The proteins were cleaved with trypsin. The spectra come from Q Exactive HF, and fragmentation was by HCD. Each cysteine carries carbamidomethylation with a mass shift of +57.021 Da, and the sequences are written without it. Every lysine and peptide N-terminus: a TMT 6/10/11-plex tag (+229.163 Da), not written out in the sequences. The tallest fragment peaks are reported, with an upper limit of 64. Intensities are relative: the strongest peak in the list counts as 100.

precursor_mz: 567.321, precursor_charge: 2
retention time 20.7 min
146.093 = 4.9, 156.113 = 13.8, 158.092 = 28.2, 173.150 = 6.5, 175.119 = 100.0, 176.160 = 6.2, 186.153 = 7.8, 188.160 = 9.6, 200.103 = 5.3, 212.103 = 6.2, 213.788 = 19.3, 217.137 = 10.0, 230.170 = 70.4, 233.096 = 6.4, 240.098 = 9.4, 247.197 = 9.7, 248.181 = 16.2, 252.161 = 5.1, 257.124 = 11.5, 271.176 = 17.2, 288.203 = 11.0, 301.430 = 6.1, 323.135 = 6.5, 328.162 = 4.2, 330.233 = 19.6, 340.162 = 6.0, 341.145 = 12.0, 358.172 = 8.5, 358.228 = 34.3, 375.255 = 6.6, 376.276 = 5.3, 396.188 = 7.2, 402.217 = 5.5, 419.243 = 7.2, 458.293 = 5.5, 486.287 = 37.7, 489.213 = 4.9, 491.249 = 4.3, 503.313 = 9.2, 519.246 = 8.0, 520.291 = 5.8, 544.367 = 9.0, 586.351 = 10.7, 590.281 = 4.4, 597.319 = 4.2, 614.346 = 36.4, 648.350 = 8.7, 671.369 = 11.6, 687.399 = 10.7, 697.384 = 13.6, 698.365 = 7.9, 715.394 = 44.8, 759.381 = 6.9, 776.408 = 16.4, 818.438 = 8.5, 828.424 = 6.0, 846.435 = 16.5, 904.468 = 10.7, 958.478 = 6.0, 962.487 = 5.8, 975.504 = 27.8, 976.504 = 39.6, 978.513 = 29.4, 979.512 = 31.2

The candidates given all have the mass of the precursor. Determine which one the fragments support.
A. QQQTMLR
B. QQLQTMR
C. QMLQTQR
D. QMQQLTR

Answer: A (QQQTMLR). How many b and y ions match? 11 for A, 5 for B, 3 for C and 3 for D.

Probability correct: 99%
Explained peaks:
| m/z | ion |
|---|---|
| 158.09 | y1-NH3 |
| 175.12 | y1 |
| 230.17 | cleaved tag |
| 233.10 | int. TM |
| 257.12 | int. QQ |
| 271.18 | y2-NH3 |
| 288.20 | y2 |
| 330.23 | a1 |
| 340.16 | int. QQT-H2O |
| 358.17 | int. QQT |
| 358.23 | b1 |
| 402.22 | y3-NH3 |
| 419.24 | y3 |
| 458.29 | a2 |
| 486.29 | b2 |
| 489.21 | int. QQTM |
| 520.29 | y4 |
| 586.35 | a3 |
| 597.32 | b3-NH3 |
| 614.35 | b3 |
| 648.35 | y5 |
| 687.40 | a4 |
| 697.38 | b4-H2O |
| 698.37 | b4-NH3 |
| 715.39 | b4 |
| 759.38 | y6-NH3 |
| 776.41 | y6 |
| 818.44 | a5 |
| 828.42 | b5-H2O |
| 846.44 | b5 |